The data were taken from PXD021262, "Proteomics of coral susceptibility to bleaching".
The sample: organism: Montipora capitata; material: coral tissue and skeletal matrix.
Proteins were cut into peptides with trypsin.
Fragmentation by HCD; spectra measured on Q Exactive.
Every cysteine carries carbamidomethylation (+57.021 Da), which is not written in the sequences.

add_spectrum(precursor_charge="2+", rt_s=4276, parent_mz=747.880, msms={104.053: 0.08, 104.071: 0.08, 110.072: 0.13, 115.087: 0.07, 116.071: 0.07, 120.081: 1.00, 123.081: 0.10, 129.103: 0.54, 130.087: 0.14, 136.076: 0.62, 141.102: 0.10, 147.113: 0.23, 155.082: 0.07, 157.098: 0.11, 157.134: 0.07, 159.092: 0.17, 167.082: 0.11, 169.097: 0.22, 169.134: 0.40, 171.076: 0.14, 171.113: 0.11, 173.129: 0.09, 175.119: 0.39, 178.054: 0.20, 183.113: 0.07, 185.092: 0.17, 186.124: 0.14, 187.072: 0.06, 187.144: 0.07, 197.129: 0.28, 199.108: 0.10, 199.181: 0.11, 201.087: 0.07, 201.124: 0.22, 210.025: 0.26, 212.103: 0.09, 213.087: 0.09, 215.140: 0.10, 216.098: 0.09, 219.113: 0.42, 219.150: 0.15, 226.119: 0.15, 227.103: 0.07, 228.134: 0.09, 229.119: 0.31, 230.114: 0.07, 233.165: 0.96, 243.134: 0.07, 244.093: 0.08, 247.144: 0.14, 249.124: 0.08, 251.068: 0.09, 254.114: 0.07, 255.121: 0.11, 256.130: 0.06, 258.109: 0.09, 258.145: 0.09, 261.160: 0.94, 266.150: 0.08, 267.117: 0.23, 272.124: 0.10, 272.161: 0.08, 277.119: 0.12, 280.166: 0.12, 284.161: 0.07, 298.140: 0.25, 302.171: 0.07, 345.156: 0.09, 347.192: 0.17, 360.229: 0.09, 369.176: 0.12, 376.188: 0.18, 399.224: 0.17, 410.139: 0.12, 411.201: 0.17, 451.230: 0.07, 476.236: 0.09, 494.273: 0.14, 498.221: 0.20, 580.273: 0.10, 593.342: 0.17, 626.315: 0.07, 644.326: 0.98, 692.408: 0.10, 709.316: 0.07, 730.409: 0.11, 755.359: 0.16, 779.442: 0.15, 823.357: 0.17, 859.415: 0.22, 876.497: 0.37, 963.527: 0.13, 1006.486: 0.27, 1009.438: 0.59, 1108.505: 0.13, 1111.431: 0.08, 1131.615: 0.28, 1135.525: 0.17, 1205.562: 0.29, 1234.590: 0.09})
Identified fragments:
y1 +K 147.113
y3 +AE 347.192
y4 +E 476.236
y6 +PA 644.326
y8 +SQ 859.415
y9 +F 1006.486
y10 +E 1135.525
y11 +V 1234.590
b2 +IF 261.160
b3 +V 360.229
y1-H2O 129.103
y1-NH3 130.087
y2-H2O 258.145
y6-H2O 626.315
y7-NH3 755.359
a2 233.165
AEA-H2O internal 254.114
AEA internal 272.124
PAE internal 298.140
PAEA internal 369.176
FVE internal 376.188
PAEAE internal 498.221
imm(F) 120.081
Plausible peptides:
1. IFVEFSQPAEAEK	confident
Calculated mass: 1493.7402 Da; Neutral mass: 1493.745 Da